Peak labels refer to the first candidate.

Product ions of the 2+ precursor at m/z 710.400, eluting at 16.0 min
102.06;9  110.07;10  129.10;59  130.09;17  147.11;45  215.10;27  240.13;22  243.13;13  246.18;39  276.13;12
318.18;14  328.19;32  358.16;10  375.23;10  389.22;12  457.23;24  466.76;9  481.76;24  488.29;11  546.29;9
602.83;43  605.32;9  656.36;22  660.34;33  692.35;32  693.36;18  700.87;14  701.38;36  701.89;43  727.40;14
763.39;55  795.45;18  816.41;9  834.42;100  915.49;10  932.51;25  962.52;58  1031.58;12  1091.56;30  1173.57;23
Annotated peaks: y_1-H2O = 129.10, y_1 = 147.11, precursor-NH3^2 = 701.89, b_8 = 932.51, y_8 = 795.45, y_1-NH3 = 130.09, y_3 = 318.18, b_2 = 276.13, y_10 = 1031.58, b_3 = 389.22, b_4 = 488.29, imm. H = 110.07, b_8-NH3 = 915.49, b_8^2 = 466.76
Shortlist:
1. QFIVHGHIAVNGK, 0.99
Modifications: none
Molecular formula: C65H102N20O16
Calculated mass: 1418.7783 Da
Share of listed intensity explained: 29%
Cleavages seen: 7 of 12
Source protein: Small ribosomal subunit protein uS4 (rps4, Q6LXN0)
Protein positions: 124-136
Protein's organism: Methanococcus maripaludis
Precursor neutral mass: 1418.785 Da
Residues the ladder does not order: Q1-F2, G6-I8, A9-V10, N11-G12
Probable second peptide in the scan: VDLEKAASTEEVK, charge 2, m/z 709.87; its peaks: b_2 = 215.10, y_2 = 246.18, b_3 = 328.19, y_3 = 375.23, b_4 = 457.23, y_5 = 605.32, b_6 = 656.36, y_6 = 692.35, b_7 = 727.40, y_7 = 763.39, y_8 = 834.42, y_9 = 962.52, y_10 = 1091.56, b_11 = 1173.57

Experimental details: The study's record names Nitratidesulfovibrio vulgaris str. Hildenborough and Methanococcus maripaludis S2. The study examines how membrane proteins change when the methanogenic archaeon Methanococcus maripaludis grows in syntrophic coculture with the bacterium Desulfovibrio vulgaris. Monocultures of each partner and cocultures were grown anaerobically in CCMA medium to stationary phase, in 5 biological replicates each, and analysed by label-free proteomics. Sample details: treatment: monoculture; material: whole cells; medium: CCMA medium, anaerobic, 37 °C; time: stationary phase. Digestion of the proteins employed trypsin. These are HCD spectra acquired on Orbitrap Exploris 480.